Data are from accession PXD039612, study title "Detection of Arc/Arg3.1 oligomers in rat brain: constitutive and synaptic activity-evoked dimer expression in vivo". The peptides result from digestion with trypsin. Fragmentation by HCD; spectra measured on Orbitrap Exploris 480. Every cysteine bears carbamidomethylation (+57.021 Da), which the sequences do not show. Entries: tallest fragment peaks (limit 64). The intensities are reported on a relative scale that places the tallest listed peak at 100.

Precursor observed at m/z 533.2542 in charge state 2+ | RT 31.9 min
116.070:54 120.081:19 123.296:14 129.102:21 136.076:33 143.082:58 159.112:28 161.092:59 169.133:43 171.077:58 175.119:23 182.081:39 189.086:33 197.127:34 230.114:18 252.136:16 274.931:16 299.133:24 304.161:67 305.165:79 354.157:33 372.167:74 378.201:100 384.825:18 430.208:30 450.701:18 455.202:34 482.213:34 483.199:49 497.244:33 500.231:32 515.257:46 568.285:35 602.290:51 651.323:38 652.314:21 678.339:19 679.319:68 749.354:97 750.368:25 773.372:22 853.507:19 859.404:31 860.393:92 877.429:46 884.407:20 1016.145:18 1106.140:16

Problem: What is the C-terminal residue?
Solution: Tyrosine, written Y.

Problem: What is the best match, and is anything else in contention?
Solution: STQFSHPVY (very high)

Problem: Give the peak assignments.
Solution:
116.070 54 ?
120.081 19 immonium F
123.296 14 ?
129.102 21 ?
136.076 33 immonium Y
143.082 58 ?
159.112 28 ?
161.092 59 a2
169.133 43 internal PV-CO
171.077 58 b2-H2O
175.119 23 ?
182.081 39 y1
189.086 33 b2
197.127 34 internal PV
230.114 18 internal TQ
252.136 16 ?
274.931 16 ?
299.133 24 b3-H2O
304.161 67 ?
305.165 79 ?
354.157 33 internal FSH-H2O
372.167 74 internal FSH
378.201 100 y3
384.825 18 ?
430.208 30 y7-H2O(2+)
450.701 18 ?
455.202 34 ?
482.213 34 ?
483.199 49 ?
497.244 33 ?
500.231 32 ?
515.257 46 y4
568.285 35 ?
602.290 51 y5
651.323 38 ?
652.314 21 ?
678.339 19 ?
679.319 68 ?
749.354 97 y6
750.368 25 ?
773.372 22 ?
853.507 19 ?
859.404 31 y7-H2O
860.393 92 y7-NH3
877.429 46 y7
884.407 20 ?
1016.145 18 ?
1106.140 16 ?